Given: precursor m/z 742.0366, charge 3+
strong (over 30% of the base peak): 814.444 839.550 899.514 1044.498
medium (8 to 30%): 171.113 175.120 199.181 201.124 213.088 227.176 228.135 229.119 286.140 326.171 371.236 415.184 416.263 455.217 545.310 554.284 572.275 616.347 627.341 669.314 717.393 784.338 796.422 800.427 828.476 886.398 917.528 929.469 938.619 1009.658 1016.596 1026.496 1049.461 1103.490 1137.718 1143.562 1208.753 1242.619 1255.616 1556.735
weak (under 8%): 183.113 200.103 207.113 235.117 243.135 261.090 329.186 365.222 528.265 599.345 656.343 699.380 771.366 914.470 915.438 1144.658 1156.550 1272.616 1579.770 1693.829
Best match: IDGIEVPDLEVDDPTAEAAVR
Assignment confidence: almost certain
Elemental formula: C95H154N24O37 | Matched intensity: 52% | Protein: 2-oxoglutarate oxidoreductase subunit KorA (korA2, A0ABY3Z3J2) | Position in protein: 535-555 | Organism: Streptomyces rimosus | Neutral mass: 2223.088 Da
Interpreted peaks:
m/z 814.444: y8
m/z 1044.498: y10
m/z 455.217: int PDLE
m/z 286.140: b3
m/z 1143.562: y11
m/z 717.393: y7
m/z 616.347: y6
m/z 929.469: y9
m/z 213.088: int PD
m/z 1026.496: y10-H2O
m/z 175.120: y1
m/z 796.422: y8-H2O
m/z 545.310: y5
m/z 201.124: a2
m/z 416.263: y4
m/z 415.184: int DGIE
m/z 229.119: b2
m/z 326.171: int EVP
m/z 171.113: int GI
m/z 627.341: b6
m/z 572.275: y11(2+)
m/z 554.284: int PDLEV
m/z 669.314: int PDLEVD
m/z 528.265: b5
m/z 699.380: y7-H2O
m/z 1272.616: y12
m/z 243.135: int IE
m/z 1579.770: y15-H2O
m/z 599.345: a6

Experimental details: Source species: Streptomyces rimosus subsp. rimosus. Experimental condition: material: cells. Digested with trypsin. Run on Q Exactive HF. Fragments with a clear isotope pattern were recalculated as singly charged ions.